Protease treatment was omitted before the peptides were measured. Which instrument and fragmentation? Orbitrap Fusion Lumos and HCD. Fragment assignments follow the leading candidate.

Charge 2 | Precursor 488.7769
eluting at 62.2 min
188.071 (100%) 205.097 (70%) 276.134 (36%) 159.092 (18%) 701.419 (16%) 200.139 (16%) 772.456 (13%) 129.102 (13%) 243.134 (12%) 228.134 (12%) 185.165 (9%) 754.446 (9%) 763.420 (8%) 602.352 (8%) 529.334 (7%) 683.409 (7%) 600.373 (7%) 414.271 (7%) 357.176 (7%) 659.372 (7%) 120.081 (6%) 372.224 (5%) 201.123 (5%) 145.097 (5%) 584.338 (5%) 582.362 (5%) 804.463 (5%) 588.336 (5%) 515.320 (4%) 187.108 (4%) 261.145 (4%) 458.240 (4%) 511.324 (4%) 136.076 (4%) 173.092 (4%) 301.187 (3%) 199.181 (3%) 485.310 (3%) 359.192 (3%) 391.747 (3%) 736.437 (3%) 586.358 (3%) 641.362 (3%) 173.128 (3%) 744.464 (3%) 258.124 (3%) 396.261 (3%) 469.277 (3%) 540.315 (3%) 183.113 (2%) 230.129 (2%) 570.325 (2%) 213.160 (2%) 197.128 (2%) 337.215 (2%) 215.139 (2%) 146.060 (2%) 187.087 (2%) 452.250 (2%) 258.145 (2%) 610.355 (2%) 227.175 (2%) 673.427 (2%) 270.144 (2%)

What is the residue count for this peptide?
Residue count: 9.

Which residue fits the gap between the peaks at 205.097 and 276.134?
Observed difference: 71.037. Matching residue: alanine (A). Residue mass: 71.037.

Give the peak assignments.
205.097	y1
276.134	y2
804.463	y7
173.092	b2
301.187	b3
414.271	b4
515.320	b5
602.352	b6
701.419	b7
772.456	b8
187.087	y1-H2O
258.124	y2-H2O
396.261	b4-H2O
584.338	b6-H2O
683.409	b7-H2O
754.446	b8-H2O
145.097	a2
673.427	a7
744.464	a8
187.108	SV internal
197.128	IT-H2O internal
200.139	AK internal
215.139	IT internal
258.145	SVA internal
359.192	TSVA internal
159.092	immonium W

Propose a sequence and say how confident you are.
TAKITSVAW
Match probability: 99%

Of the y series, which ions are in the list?
y1, y2 and y7.

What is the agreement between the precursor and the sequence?
A theoretical m/z of 488.7767 puts the error at +0.3 ppm.

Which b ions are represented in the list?
b2, b3, b4, b5, b6, b7 and b8.

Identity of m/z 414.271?
Assignment for m/z 414.271: b4, i.e. the first 4 residues (TAKI), charge 1+.